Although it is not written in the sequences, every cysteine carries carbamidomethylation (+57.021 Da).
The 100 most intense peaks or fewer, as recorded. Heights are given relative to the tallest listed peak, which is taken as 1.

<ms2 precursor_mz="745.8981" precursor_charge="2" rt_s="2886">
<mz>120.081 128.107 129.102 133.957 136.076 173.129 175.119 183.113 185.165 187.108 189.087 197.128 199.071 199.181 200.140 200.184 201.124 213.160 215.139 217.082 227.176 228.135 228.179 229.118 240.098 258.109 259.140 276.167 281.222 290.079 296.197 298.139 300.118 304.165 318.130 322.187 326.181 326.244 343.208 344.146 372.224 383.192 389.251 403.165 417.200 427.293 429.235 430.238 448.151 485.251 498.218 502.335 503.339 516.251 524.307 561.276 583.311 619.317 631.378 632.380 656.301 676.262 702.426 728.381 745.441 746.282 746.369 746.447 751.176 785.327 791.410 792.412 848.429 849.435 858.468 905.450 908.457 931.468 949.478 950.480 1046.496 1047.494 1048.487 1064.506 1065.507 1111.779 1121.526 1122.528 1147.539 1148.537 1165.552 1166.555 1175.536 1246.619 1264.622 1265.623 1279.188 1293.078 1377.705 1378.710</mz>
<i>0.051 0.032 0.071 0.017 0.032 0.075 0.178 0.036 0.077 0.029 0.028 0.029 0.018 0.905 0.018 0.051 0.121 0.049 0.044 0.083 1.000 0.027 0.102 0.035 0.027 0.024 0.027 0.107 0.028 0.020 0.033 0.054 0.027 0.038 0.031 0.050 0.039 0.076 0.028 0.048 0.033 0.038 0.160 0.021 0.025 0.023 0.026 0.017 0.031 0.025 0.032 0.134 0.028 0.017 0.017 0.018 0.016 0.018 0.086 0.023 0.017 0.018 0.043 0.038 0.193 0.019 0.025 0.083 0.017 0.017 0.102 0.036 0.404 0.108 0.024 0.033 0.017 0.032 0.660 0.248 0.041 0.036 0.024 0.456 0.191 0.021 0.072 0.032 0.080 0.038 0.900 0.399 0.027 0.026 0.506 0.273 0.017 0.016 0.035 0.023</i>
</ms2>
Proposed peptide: LLVTDTGCEILTR
Certainty: 99%
Other candidates: n/a
Calculated monoisotopic mass: 1489.7810 Da | Mass error: +0.4 ppm | Cleavages seen: 12 of 12 | Protein: Methionine aminopeptidase 1 (METAP1, P53582) | Position in protein: 361-373 | Organism: Homo sapiens | Measured neutral mass: 1489.782 Da
Fragment ions: y1+ at 175.119 | y2+ at 276.167 | y3+ at 389.251 | y4+ at 502.335 | y5+ at 631.378 | y6+ at 791.410 | y7+ at 848.429 | y8+ at 949.478 | y9+ at 1064.506 | y10+ at 1165.552 | y11+ at 1264.622 | y12+ at 1377.705 | b2+ at 227.176 | b3+ at 326.244 | b4+ at 427.293 | y2-NH3+ at 259.140 | y3-NH3+ at 372.224 | y8-H2O+ at 931.468 | y9-H2O+ at 1046.496 | y10-H2O+ at 1147.539 | y11-H2O+ at 1246.619 | b5-H2O+ at 524.307 | a2+ at 199.181 | VT-CO internal at 173.129 | VT-H2O internal at 183.113 | LV-CO internal at 185.165 | TD-CO internal at 189.087 | LT-H2O internal at 197.128 | TD-H2O internal at 199.071 | VT internal at 201.124 | LV internal at 213.160 | LT internal at 215.139 | TD internal at 217.082 | CE internal at 290.079 | TDT-H2O internal at 300.118 | TDT internal at 318.130 | CEI internal at 403.165 | VTDT internal at 417.200 | LVTD internal at 429.235 | TGCE internal at 448.151 | CEIL internal at 516.251 | a2+ M+1 at 200.184 | b2+ M+1 at 228.179 | y4+ M+1 at 503.339 | y5+ M+1 at 632.380 | y6+ M+1 at 792.412 | y7+ M+1 at 849.435 | y8+ M+1 at 950.480 | y9-H2O+ M+1 at 1047.494 | y9+ M+1 at 1065.507 | y10-H2O+ M+1 at 1148.537 | y10+ M+1 at 1166.555 | y11+ M+1 at 1265.623 | y12+ M+1 at 1378.710

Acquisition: Origin (species): Homo sapiens. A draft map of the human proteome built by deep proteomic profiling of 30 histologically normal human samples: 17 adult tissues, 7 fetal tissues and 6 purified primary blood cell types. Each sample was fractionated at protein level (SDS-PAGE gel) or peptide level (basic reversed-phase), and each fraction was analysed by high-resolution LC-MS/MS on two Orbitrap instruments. Experimental condition: clinical group: histologically normal; time: adult; material: monocytes; extract: basic reversed-phase peptide fractionation; method: basic reversed-phase fractionation, LTQ Orbitrap Elite; fraction: 24. Peptides were fragmented with HCD.